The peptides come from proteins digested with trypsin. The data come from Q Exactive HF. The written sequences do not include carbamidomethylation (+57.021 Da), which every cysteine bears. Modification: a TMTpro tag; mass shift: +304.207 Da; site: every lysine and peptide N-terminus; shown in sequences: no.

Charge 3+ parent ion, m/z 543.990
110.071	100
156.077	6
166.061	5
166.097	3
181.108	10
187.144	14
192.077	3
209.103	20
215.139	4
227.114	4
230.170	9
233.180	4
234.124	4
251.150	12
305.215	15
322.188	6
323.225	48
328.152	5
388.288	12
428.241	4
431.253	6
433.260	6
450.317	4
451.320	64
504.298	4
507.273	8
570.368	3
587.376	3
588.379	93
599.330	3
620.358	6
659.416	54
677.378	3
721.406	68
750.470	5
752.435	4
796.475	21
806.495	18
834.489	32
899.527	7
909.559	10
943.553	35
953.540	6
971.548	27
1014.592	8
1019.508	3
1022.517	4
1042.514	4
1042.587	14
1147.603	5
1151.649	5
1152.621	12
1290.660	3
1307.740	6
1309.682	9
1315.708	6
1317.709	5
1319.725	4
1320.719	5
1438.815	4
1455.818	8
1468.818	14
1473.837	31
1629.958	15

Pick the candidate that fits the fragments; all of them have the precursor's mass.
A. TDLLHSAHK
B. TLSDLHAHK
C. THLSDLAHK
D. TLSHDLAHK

B.

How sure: confident
Peak assignments: imm H at 110.071 | int(HA-CO) at 181.108 | int(HA) at 209.103 | int(LH) at 251.150 | tag ion at 305.215 | int(LHA) at 322.188 | y(1) at 451.320 | y(2)-H2O at 570.368 | y(2) at 588.379 | y(3) at 659.416 | b(4) at 721.406 | y(4) at 796.475 | a(5) at 806.495 | b(5) at 834.489 | y(5) at 909.559 | a(6) at 943.553 | b(6)-H2O at 953.540 | b(6) at 971.548 | a(7) at 1014.592 | b(7) at 1042.587 | precursor at 1629.958